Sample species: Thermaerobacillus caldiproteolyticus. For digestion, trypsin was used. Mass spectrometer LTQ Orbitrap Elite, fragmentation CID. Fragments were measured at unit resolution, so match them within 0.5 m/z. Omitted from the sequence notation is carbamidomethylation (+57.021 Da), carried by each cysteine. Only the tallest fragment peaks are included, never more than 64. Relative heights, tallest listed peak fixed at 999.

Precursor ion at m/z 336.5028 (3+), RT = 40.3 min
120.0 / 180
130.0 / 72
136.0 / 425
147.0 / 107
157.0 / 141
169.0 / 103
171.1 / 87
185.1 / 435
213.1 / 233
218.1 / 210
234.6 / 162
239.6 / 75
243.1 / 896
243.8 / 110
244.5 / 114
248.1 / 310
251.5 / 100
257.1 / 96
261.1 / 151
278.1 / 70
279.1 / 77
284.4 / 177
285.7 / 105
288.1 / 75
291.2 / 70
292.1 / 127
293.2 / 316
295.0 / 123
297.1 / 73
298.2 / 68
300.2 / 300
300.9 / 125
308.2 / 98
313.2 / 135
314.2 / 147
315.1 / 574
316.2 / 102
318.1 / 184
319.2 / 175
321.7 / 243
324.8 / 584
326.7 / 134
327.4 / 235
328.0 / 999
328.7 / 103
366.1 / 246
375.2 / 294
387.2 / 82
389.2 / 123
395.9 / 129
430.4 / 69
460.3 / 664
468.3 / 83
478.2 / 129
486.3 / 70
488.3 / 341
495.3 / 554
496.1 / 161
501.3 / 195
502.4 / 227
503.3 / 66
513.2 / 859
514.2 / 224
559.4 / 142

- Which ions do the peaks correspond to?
  147.0 (y1); 218.1 (y2); 495.3 (y4); 248.1 (y4^2); 321.7 (y5^2); 366.1 (b3); 513.2 (b4); 257.1 (b4^2); 395.9 (b6^2); 130.0 (y1-NH3); 314.2 (y3-H2O); 120.0 (Imm-F); 136.0 (Imm-Y); 496.1 (y4+i); 514.2 (b4+i)

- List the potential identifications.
  #1 DHLFYNAK [very likely]

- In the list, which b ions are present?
  b3, b4 and b6.

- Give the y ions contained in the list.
  y1, y2, y4 and y5.